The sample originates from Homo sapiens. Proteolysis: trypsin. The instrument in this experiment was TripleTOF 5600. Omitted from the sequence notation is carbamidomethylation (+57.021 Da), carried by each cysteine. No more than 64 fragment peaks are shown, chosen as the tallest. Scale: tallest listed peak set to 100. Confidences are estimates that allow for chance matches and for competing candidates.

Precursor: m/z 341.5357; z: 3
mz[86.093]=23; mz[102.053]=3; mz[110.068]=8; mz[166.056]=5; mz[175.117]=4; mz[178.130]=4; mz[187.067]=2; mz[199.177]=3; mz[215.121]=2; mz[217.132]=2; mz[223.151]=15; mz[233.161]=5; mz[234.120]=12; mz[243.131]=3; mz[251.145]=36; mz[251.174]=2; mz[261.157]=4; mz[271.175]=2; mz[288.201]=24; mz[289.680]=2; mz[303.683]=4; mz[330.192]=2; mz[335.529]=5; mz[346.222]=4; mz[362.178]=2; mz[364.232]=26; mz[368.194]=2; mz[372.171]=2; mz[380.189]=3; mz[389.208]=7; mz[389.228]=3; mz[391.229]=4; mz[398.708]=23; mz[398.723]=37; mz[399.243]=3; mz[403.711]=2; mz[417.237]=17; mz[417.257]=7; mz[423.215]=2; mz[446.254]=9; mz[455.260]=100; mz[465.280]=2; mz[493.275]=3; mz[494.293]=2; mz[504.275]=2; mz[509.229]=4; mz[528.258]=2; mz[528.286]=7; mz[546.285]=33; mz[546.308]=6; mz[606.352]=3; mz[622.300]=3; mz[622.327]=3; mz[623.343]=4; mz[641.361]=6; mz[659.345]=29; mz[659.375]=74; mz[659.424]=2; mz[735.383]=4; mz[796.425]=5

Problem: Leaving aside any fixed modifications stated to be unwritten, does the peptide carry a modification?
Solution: No.

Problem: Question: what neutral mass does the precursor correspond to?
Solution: Mass (neutral) 1021.585 Da, computed as (m/z − 1.00728) × 3.

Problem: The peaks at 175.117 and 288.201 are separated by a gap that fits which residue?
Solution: gap=113.084; residue=leucine or isoleucine (L/I); residue mass=113.084

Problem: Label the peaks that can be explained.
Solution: 175.117: y1 +R, 288.201: y2 +L, 417.237: y3 +E, 546.285: y4 +E, 659.375: y5 +I, 330.192: y5++, 796.425: y6 +H, 398.723: y6++, 455.260: y7++ +L, 364.232: b3 +LLH, 606.352: b5 +IE, 303.683: b5++, 271.175: y2-NH3, 399.243: y3-H2O, 528.286: y4-H2O, 641.361: y5-H2O, 446.254: y7-H2O++, 346.222: b3-H2O, 199.177: a2, 335.529: parent-H2O+++, 243.131: IE internal, 362.178: HIE-H2O internal, 380.189: HIE internal, 493.275: LHIE internal, 509.229: HIEE internal, 86.093: imm(L/I), 102.053: imm(E), 110.068: imm(H)

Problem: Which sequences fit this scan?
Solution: LLHIEELR
ID confidence: 0.99

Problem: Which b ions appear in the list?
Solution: b3 and b5.

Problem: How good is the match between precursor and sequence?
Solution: The computed m/z is 341.5380; the error is therefore -6.6 ppm.

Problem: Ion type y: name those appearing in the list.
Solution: y1, y2, y3, y4, y5, y6 and y7.

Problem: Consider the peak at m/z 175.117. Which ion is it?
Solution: The peak at m/z 175.117 is the ion y1, which here means the last residue (R), charge 1+.